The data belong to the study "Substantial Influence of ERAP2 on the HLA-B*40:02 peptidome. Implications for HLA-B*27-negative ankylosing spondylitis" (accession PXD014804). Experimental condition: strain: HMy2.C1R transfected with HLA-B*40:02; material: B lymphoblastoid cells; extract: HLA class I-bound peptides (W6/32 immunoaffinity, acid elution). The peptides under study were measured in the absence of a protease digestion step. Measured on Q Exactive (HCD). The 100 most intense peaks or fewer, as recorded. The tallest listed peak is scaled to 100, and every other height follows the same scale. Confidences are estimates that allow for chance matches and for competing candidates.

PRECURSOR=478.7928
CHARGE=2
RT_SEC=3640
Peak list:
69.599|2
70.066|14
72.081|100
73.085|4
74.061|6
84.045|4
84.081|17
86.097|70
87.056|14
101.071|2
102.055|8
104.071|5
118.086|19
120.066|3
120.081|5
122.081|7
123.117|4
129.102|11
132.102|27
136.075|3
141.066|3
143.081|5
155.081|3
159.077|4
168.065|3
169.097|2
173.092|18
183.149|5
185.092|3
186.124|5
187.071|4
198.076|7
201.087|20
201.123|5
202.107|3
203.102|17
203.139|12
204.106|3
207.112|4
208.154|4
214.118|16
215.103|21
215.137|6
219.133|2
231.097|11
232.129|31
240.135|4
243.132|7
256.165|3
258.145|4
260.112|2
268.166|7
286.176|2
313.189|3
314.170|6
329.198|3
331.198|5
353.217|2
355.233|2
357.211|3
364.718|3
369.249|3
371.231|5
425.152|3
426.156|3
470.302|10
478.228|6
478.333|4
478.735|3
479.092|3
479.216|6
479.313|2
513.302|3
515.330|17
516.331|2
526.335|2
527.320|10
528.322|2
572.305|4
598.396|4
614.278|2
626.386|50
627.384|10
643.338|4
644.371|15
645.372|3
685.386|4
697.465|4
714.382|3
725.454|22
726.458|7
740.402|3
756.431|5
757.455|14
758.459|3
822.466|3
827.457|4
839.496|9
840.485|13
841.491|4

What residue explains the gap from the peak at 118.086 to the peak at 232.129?
The gap is 114.043, which matches asparagine (N), residue mass 114.043.

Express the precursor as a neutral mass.
With 1.00728 as the proton mass, (m/z − 1.00728) × 2 = 955.571 Da.

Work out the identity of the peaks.
m/z 118.086: y1 +V
m/z 232.129: y2 +N
m/z 331.198: y3 +V
m/z 258.145: b2 +KE
m/z 371.231: b3 +I
m/z 470.302: b4 +V
m/z 527.320: b5 +G
m/z 626.386: b6 +V
m/z 725.454: b7 +V
m/z 839.496: b8 +N
m/z 214.118: y2-H2O
m/z 215.103: y2-NH3
m/z 313.189: y3-H2O
m/z 314.170: y3-NH3
m/z 240.135: b2-H2O
m/z 353.217: b3-H2O
m/z 822.466: b8-NH3
m/z 598.396: a6
m/z 697.465: a7
m/z 215.137: internal EI-CO
m/z 243.132: internal EI
m/z 256.165: internal VGV
m/z 355.233: internal VGVV
m/z 369.249: internal IVGV
m/z 72.081: imm. V
m/z 84.045: imm. E-H2O
m/z 84.081: imm. K-NH3
m/z 86.097: imm. L/I
m/z 87.056: imm. N
m/z 102.055: imm. E
m/z 73.085: imm. V 13C
m/z 528.322: b5 13C
m/z 726.458: b7 13C

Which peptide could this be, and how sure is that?
KEIVGVVNV (confidence 0.99)

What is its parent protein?
Man(5)GlcNAc(2)-PP-dolichol translocation protein RFT1 (RFT1, Q96AA3), residues 41 to 49.

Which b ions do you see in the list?
b2, b3, b4, b5, b6, b7 and b8.

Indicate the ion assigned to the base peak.
m/z: 72.081 | Ion: imm. V | Description: the immonium ion of valine

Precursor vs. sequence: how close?
The expected m/z is 478.7924, making the error +0.9 ppm.